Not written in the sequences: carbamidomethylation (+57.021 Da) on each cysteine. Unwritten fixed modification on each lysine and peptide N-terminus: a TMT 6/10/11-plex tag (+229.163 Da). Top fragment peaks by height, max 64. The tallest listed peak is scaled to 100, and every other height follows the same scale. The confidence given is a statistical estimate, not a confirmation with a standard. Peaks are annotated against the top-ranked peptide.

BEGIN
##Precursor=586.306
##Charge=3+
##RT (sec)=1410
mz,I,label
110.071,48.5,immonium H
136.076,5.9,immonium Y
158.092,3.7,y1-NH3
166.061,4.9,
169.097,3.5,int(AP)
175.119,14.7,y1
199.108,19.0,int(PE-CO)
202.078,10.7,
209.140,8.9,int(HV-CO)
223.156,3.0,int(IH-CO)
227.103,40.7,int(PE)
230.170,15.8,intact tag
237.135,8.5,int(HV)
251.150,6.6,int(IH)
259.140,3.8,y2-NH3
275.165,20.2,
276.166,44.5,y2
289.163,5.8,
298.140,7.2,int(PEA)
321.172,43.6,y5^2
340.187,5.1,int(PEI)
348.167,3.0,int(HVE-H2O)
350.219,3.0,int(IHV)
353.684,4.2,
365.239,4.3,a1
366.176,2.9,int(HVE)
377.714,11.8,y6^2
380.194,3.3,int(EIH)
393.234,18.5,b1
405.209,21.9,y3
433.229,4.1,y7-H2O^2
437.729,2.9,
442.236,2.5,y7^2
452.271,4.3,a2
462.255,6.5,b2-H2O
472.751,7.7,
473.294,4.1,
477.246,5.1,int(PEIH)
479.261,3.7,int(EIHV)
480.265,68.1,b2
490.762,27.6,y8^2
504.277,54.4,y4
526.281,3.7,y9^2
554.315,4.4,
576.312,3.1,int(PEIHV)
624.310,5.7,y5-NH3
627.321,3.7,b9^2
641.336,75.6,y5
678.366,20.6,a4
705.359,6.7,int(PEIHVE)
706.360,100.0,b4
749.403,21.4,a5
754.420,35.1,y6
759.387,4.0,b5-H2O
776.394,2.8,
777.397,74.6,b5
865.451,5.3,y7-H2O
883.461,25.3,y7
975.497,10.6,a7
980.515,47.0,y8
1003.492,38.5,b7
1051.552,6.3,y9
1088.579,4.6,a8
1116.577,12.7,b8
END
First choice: YSPEAPEIHVETR (0.99)
PTMs: only the fixed ones; Intensity explained: 94%; Bond coverage: 11 of 12; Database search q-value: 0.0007; Source protein: histidine kinase (EU348_17770, A0A411DRG4); Location: 422-434; Measured neutral mass: 1755.896 Da

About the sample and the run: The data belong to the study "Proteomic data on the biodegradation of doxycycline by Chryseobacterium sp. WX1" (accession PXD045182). The sample is from Chryseobacterium sp. P567. The sample: strain: WX1; material: cells; time: 24 h; medium: doxycycline degradation medium. Proteins were digested with trypsin. Instrument: Orbitrap Exploris 480, HCD.